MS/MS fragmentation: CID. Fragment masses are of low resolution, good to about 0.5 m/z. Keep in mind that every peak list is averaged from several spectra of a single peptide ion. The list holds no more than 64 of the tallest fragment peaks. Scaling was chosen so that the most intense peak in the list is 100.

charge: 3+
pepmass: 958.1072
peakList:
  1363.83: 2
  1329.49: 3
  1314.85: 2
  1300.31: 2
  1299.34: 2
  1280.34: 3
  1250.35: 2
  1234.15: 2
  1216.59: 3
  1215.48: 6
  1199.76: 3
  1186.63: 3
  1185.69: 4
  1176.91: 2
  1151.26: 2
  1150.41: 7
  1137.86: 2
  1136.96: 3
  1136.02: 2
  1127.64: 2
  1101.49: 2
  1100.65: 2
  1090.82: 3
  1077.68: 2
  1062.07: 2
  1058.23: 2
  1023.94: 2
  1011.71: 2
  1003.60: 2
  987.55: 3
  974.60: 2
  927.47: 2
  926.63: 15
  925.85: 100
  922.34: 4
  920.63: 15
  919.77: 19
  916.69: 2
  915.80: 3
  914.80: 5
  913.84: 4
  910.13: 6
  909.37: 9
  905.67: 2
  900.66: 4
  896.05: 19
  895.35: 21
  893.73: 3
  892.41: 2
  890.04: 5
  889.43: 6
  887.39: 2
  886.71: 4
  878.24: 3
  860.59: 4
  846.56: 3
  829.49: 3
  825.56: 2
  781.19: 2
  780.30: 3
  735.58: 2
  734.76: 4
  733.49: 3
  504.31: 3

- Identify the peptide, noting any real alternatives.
  NTFLPREEIDNC(cam)S(ph)IEKINDVEEK (prob. 99%)

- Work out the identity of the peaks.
  504.31 (y4) | 974.60 (y8) | 987.55 (b8) | 1100.65 (b9) | 1215.48 (b10) | 1329.49 (b11) | 1127.64 (b18++) | 909.37 (b22+++) | 1185.69 (b20-H3PO4++) | 1250.35 (b21-H3PO4++) | 925.85 (prec-H3PO4+++)

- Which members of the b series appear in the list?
  b8, b9, b10, b11, b18 and b22.

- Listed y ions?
  y4 and y8.